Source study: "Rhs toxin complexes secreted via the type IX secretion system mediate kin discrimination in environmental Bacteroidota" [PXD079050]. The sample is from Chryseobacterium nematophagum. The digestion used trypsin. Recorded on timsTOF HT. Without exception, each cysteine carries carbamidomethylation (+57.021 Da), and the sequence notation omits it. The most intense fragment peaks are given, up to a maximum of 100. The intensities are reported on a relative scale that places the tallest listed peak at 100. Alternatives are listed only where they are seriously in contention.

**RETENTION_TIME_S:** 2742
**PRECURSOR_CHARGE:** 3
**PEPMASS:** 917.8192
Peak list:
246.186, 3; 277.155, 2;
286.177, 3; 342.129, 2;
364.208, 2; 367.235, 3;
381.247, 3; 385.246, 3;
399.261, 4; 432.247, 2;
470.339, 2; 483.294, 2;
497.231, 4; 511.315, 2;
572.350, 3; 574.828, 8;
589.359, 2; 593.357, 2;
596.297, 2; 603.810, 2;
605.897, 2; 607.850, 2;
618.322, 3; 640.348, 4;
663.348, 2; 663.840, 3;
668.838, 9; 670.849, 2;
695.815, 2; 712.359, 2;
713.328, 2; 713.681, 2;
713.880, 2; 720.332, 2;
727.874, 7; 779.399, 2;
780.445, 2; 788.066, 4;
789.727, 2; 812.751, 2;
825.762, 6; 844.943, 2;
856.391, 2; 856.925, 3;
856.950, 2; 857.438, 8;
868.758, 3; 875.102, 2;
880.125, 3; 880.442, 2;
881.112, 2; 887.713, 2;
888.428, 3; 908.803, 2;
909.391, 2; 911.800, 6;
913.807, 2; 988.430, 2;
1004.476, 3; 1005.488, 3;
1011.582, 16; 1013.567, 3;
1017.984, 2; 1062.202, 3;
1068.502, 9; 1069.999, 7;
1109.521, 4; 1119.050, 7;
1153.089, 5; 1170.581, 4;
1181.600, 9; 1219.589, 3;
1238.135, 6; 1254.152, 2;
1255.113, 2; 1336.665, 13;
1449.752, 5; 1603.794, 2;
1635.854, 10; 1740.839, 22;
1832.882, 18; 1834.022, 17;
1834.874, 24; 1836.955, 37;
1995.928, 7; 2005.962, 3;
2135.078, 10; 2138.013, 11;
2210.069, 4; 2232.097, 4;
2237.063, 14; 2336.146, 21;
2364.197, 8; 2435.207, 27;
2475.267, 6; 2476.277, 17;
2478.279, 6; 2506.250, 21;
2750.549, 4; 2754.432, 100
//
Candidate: LYIGGIKNDSYTFMHPDNAVVVAVK
Match probability: 99%
Modified residues: none; Chemical formula: C126H195N31O36S; Calculated monoisotopic mass: 2750.4102 Da; Precursor mass error: +9.3 ppm; Cleavages seen: 13 of 24; Source protein: Large ribosomal subunit protein bL25 (rplY, A0A3M7TBM1); Location: 153-177; Species: Chryseobacterium nematophagum; Stretches of unproven order: L1-Y2, G5-I6, K7-T12, P16-A19, V24-K25
Labelled peaks:
2435.207  b22
1740.839  b15
2336.146  b21
2506.250  b23
2476.277  y23 13C
1011.582  y10
2237.063  b20
2138.013  b19
2135.078  y19
1181.600  y22^2
574.828  y11^2
1119.050  b20^2
727.874  b13-18^2
911.800  precursor-18^3
2475.267  y23
1238.135  y23^2
825.762  y23^3
1153.089  y21^2
399.261  y4-17
788.066  y22^3
640.348  y12^2
246.186  y2
713.880  y13^2
663.348  b12^2
880.442  y16-18^2
277.155  b2
603.810  b11-18^2
1603.794  b14